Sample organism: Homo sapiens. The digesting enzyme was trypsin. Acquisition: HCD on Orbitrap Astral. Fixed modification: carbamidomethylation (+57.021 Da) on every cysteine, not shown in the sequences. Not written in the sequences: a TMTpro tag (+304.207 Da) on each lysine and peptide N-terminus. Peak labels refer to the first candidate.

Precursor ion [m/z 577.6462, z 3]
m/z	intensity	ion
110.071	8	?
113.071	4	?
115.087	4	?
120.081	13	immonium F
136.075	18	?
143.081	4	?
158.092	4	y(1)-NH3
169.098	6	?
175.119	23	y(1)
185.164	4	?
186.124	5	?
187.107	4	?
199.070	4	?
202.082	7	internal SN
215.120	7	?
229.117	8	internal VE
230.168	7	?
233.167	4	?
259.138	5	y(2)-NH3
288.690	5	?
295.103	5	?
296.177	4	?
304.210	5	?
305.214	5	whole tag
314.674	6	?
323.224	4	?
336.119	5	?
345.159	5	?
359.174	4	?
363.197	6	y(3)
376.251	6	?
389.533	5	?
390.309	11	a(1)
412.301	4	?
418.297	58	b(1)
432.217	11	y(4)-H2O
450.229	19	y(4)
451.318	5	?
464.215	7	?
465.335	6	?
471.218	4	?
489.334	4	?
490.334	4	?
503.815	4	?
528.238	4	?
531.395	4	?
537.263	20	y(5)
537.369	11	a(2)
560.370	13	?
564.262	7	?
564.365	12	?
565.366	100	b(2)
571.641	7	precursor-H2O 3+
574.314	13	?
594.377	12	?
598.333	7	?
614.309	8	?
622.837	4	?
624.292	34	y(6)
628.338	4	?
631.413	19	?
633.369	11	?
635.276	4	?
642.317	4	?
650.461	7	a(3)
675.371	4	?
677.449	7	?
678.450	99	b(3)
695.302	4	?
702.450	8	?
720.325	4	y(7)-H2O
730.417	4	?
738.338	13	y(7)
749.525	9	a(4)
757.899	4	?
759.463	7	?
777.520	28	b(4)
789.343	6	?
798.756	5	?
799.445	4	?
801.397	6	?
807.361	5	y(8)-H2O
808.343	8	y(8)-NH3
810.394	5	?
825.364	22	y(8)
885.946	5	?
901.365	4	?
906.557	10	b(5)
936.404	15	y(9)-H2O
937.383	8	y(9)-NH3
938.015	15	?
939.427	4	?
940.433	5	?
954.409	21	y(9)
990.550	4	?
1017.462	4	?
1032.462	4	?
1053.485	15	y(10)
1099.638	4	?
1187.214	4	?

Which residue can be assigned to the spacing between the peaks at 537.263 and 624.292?
That is a gap of 87.029, so it matches serine (S) (residue mass 87.032).

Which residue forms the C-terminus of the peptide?
Arginine, symbol R.

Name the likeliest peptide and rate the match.
LFIVESNSSSSTR 0.99

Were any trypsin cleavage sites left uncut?
It has none.

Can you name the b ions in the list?
b1, b2, b3, b4 and b5.

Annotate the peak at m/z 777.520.
That's b(4) at m/z 777.520, in other words the first 4 residues (LFIV), charge 1+.

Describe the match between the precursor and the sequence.
That is an error of -0.2 ppm, since the calculated m/z is 577.6463.